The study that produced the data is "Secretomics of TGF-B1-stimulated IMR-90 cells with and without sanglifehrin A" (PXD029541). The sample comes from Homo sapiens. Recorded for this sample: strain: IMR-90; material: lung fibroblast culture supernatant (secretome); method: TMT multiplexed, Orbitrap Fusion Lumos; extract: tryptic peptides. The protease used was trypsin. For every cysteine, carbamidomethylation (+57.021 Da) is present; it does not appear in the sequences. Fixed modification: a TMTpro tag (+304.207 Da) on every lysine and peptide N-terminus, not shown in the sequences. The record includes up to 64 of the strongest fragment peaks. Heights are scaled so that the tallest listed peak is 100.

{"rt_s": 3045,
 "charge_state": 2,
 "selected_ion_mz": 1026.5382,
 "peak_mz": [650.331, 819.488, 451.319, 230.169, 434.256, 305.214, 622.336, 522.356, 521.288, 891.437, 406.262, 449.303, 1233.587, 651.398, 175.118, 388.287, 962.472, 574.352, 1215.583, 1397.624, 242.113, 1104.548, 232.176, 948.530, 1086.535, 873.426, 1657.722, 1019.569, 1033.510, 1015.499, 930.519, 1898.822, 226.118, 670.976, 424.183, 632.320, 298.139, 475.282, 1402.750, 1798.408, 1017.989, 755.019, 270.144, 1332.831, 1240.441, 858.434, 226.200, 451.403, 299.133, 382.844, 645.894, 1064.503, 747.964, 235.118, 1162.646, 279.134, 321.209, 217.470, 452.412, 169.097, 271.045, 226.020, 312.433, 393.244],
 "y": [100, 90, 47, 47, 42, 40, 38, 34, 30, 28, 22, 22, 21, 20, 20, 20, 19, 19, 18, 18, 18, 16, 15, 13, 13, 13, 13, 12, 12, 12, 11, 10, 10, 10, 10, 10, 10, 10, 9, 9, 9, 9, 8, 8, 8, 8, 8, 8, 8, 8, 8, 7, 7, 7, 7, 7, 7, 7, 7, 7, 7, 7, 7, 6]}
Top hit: ESEP(ox)QAAAEPAEAK
Confidence in the match: 0.75
Peaks accounted for: y1 451.319, y2 522.356, y3 651.398, y5 819.488, y6 948.530, y7 1019.569, y11 1402.750, b1 434.256, b2 521.288, b3 650.331, b5 891.437, b6 962.472, b7 1033.510, b8 1104.548, b9 1233.587, y6-H2O 930.519, b3-H2O 632.320, b5-H2O 873.426, b7-H2O 1015.499, b8-H2O 1086.535, b9-H2O 1215.583, a1 406.262, a3 622.336, int. PA 169.097, int. P(ox)Q 242.113, int. AEP 298.139, intact tag 305.214